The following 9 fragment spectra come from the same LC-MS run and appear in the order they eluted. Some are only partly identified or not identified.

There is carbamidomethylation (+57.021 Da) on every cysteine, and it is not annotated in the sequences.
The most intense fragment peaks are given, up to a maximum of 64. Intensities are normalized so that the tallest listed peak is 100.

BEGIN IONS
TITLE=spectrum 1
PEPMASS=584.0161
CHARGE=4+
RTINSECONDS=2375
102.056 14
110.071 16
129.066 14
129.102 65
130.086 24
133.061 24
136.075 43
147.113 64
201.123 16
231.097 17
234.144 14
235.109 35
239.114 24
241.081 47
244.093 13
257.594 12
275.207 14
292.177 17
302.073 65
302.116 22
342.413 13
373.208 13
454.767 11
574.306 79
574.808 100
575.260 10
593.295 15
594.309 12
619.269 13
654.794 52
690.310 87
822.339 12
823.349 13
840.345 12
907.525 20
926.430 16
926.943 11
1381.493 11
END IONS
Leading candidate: DQTHPSSSIAAEEEKEEETSK at M+1
Confidence in the match: 0.90
PTMs: none
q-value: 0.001
What each peak is:
y12^2+ 690.31
y1-H2O 129.10
y1 147.11
y11^2+ 654.79
y1-NH3 130.09
Imm-H 110.07
y2 234.14
Imm-E 102.06
b8-H2O M+1 823.35
y10^2+ 619.27
b2 244.09
b8 840.35
b8-H2O 822.34
y5-H2O 575.26

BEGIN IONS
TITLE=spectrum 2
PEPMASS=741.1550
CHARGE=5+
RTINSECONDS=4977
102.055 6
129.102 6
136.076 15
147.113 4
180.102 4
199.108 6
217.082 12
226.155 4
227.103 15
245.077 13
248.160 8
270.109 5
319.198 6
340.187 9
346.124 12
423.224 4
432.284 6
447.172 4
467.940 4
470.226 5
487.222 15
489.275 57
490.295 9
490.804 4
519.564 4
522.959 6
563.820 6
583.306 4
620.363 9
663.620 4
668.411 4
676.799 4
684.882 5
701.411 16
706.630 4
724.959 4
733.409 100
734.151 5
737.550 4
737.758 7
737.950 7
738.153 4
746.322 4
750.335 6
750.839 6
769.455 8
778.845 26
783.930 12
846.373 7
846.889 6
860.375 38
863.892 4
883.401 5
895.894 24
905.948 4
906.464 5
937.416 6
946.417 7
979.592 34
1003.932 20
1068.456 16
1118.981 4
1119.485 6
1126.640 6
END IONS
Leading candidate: KPEDIGAGDQGHM(+15.99)FGYATDETPELM(+15.99)PLTHVLATK
Confidence in the match: 0.75
What each peak is:
y13^2+ 733.41
y13^3+ 489.28
b16^2+ 860.38
y9 979.59
b15^2+ 778.85
b17^2+ 895.89
b19^2+ 1003.93
y13-CH4SO^2+ 701.41
b20^2+ 1068.46
Imm-Y 136.08
b4-NH3^2+ 227.10
PELM(+15.99) internal 487.22
ED internal 245.08
TD internal 217.08
TDE internal 346.12
y14^2+ 783.93
PEL internal 340.19
y11^2+ 620.36
y9^2+ 490.30
y7 769.46
y2 248.16
parent-NH3^5+ 737.76
b18^2+ 946.42
y4 432.28
b18-H2O^2+ 937.42
b14^2+ M+1 750.84
y3 319.20
y1-H2O 129.10
y10^2+ 563.82
TP internal 199.11
Imm-E 102.06
y14^3+ 522.96
b21^2+ M+1 1119.49
b14^2+ 750.34
y10 1126.64
y12^2+ 684.88
b4 470.23
b5 583.31
y1 147.11
b13^2+ 676.80
y6 668.41
b15^3+ 519.56
parent-H2O^5+ 737.55
TDET internal 447.17
b21^3+ 746.32
b21^2+ 1118.98
b2 226.16

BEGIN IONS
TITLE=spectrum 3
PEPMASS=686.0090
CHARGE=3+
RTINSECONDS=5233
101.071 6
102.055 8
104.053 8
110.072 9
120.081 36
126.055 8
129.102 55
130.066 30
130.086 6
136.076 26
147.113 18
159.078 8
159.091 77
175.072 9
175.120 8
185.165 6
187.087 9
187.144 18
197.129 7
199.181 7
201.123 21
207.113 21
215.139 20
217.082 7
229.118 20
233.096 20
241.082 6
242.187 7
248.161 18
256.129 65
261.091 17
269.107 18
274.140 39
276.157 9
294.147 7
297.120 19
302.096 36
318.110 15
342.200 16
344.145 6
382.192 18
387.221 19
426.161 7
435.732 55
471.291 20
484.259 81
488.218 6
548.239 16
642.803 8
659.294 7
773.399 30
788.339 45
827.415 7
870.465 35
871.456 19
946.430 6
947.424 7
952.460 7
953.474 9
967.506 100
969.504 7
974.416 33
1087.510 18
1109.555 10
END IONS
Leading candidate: MHLYNEWLPPPVAEETK at M+2
Confidence in the match: 0.99
PTMs: none
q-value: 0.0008
What each peak is:
y9 967.51
y9^2+ 484.26
Imm-W 159.09
y8^2+ 435.73
y1-H2O 129.10
b6 788.34
y8 870.47
b7 974.42
y7 773.40
Imm-Y 136.08
b3 382.19
b2 269.11
b8 1087.51
y1 147.11
y2 248.16
y16-NH3^2+ 953.47
Imm-H 110.07
Imm-M 104.05
Imm-E 102.06
b5 659.29
PV internal 197.13
y1-NH3 130.09
a7 946.43

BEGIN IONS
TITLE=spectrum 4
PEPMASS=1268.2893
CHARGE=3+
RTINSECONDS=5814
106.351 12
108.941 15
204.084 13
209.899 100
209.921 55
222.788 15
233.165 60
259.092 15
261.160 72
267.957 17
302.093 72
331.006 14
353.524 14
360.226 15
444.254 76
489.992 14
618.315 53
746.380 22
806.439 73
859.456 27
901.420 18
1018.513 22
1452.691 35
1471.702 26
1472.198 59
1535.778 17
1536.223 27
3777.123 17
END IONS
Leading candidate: IFVEELGAPESSLLN(+0.98)CVPKEDFGGGHPDPNLTYAK at M+1
Confidence in the match: 0.40
Competing matches: IFVEELGAPESSLLNCVPKEDFGGGHPDPNLTYAK at M+2 0.20
The extra dalton could be deamidation or an isotope peak.
What each peak is for the leading candidate:
y7 806.44
b2 261.16
a2 233.17
y27^2+ 1472.20
b5 618.32
y29^2+ 1536.22
b8 859.46
y9 1018.51
b3 360.23
EE internal 259.09

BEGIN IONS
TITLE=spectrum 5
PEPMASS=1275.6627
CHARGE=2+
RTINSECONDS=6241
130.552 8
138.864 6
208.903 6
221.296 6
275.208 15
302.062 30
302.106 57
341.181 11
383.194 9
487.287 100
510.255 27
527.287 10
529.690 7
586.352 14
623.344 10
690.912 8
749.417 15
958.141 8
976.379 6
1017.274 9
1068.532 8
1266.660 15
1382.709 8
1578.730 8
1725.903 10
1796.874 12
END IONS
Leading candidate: QEGLVLLADEVYQENVYVPDKK at M+1
Confidence in the match: 0.90
PTMs: none
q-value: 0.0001
What each peak is:
y4 487.29
b5-NH3 510.26
y6 749.42
y2 275.21
parent-NH3^2+ 1266.66
y5 586.35
y15 1796.87
PDK internal 341.18
b5 527.29
b6-NH3 623.34
y11 1382.71

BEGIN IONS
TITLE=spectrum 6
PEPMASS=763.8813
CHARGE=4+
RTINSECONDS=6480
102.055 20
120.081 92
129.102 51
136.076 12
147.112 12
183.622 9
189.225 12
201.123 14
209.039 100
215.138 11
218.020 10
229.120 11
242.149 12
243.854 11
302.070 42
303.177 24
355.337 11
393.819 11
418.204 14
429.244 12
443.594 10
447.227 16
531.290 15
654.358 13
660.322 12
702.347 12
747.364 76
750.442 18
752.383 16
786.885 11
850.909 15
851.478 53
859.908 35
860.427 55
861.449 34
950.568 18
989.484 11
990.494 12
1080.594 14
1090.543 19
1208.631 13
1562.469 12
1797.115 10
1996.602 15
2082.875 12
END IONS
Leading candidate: FKESTDLSHSTGLVSELQTEISELDQR at M+3
Confidence in the match: 0.90
PTMs: none
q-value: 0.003
What each peak is:
Imm-F 120.08
y6 747.36
b16^2+ 859.91
y2 303.18
Imm-E 102.06
y9 1090.54
y4 531.29
b16-H2O^2+ 850.91
y3 418.20
y5 660.32
y8 M+1 990.49
b13^2+ 702.35
b15-NH3^2+ 786.89
y8 989.48

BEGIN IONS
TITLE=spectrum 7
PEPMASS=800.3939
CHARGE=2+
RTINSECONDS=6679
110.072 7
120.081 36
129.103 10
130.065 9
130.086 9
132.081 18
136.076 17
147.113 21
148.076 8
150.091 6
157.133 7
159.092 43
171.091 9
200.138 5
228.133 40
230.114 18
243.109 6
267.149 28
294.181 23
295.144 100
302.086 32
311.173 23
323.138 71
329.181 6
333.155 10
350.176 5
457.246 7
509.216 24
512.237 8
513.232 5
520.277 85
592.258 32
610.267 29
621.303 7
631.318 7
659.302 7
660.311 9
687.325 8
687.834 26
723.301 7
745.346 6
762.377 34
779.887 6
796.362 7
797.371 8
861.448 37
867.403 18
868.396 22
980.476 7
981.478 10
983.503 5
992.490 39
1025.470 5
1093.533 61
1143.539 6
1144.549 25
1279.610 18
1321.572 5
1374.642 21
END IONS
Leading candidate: (+43.01)-AITQYIAHFYSDK
Confidence in the match: 0.65
What each peak is:
b2 228.13
Imm-F 120.08
b3-H2O 311.17
y1 147.11
y7 867.40
Imm-Y 136.08
y1-H2O 129.10
y1-NH3 130.09
y4 512.24
y5 659.30
b4 457.25
y6 796.36
Imm-H 110.07
y8 980.48
y9 1143.54
b3 329.18
a2 200.14

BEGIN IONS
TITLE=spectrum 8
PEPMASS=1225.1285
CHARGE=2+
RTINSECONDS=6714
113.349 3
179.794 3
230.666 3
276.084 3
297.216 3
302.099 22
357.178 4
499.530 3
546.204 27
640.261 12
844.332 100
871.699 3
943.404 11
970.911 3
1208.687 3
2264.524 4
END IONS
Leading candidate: LDQILLN(+0.98)GNNIAILVPGGSPEDGE
Confidence in the match: 0.35
Competing matches: LDQILLNGNNIAILVPGGSPEDGE at M+1 0.10; LDQILLNGN(+0.98)NIAILVPGGSPEDGE 0.05; LDQILLNGNN(+0.98)IAILVPGGSPEDGE 0.05
The extra dalton could be deamidation or an isotope peak.
What each peak is for the leading candidate:
y9 844.33
y5 546.20
y3-H2O 302.10
y10 943.40
b3 357.18

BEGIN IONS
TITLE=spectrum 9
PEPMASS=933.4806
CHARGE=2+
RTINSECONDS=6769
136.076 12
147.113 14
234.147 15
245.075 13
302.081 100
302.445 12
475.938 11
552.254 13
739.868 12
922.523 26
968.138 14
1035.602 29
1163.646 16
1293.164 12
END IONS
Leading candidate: SAGEDELQLFDLSIISK at M+1
Confidence in the match: 0.90
PTMs: none
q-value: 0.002
What each peak is:
y9 1035.60
y8 922.52
y10 1163.65
y2 234.15
y1 147.11

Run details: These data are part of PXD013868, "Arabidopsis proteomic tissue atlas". The biological source of the sample is Arabidopsis thaliana. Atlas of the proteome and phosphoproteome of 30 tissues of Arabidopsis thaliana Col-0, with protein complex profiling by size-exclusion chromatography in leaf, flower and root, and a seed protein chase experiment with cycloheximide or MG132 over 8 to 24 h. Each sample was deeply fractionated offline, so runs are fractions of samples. The sample: strain: Columbia-0; genotype: wild type. Protein cleavage by trypsin. Spectra from Q Exactive HF, fragmentation method HCD.